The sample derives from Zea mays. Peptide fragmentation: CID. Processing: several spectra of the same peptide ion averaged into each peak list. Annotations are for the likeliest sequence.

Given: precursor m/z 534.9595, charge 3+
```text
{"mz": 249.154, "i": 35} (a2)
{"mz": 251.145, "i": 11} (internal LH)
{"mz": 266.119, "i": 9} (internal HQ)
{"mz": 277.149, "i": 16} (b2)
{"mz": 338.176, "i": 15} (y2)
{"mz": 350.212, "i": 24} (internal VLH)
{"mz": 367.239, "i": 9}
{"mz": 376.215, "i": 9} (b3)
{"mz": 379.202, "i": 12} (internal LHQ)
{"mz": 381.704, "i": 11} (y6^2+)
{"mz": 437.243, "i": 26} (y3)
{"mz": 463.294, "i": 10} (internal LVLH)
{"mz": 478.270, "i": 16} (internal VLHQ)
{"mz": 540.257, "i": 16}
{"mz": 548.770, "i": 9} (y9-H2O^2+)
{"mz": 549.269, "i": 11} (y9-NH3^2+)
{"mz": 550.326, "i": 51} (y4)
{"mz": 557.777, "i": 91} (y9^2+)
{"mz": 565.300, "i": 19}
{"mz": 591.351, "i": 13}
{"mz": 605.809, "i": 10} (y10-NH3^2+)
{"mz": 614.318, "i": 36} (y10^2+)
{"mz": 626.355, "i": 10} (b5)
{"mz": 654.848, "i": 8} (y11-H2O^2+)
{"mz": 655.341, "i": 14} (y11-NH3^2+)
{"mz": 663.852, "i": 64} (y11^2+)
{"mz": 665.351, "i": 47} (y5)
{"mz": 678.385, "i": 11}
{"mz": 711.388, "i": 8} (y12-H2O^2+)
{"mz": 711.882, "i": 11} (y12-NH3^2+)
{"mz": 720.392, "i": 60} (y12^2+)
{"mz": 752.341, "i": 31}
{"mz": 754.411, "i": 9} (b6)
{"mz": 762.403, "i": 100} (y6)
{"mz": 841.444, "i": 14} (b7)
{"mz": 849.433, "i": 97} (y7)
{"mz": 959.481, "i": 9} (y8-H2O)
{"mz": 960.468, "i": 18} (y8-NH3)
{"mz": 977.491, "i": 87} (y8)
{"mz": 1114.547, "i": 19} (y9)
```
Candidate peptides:
- YLVLHQSPDLVYR	near certain, 99%
Mods: none
Chemical formula: C75H115N19O20